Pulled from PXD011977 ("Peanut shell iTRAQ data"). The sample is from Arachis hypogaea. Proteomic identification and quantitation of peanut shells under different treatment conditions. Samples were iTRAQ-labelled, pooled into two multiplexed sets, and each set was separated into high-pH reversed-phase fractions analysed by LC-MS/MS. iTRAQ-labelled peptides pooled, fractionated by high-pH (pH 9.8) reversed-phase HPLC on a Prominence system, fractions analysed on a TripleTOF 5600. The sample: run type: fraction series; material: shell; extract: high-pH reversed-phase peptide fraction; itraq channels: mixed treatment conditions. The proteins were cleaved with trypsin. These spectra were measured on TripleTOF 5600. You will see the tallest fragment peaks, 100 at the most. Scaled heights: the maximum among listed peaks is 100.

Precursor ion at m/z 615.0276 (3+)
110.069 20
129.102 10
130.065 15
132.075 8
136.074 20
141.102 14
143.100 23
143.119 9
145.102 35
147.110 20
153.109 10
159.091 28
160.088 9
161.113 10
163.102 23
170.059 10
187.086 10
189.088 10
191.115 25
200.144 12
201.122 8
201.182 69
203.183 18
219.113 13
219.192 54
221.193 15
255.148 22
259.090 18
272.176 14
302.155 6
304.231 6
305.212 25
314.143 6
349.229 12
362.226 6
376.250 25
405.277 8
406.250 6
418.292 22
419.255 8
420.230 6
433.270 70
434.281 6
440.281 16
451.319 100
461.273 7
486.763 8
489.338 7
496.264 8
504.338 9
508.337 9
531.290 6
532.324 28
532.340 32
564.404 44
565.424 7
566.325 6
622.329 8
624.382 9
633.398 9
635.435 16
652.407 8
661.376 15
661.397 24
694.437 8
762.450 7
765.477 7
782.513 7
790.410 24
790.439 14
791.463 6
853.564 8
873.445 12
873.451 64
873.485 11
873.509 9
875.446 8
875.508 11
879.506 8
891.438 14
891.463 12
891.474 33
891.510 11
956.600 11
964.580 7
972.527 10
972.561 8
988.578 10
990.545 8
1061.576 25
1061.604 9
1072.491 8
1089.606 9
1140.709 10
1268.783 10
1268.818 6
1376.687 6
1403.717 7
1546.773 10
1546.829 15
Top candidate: (+304.21)-QVEETVAFAIK(+304.21) (99%)
Modifications: an iTRAQ 8-plex tag on the N-terminus and an iTRAQ 8-plex tag on K11
Bond coverage: 10 of 10
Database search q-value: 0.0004
Peaks accounted for: 451.319 -> y1, 564.404 -> y2, 635.435 -> y3, 782.513 -> y4, 433.270 -> b1, 532.340 -> b2, 661.376 -> b3, 790.439 -> b4, 891.474 -> b5, 990.545 -> b6, 1061.576 -> b7, 765.477 -> y4-NH3, 873.451 -> b5-H2O, 972.527 -> b6-H2O, 405.277 -> a1, 504.338 -> a2, 633.398 -> a3, 305.212 -> tag ion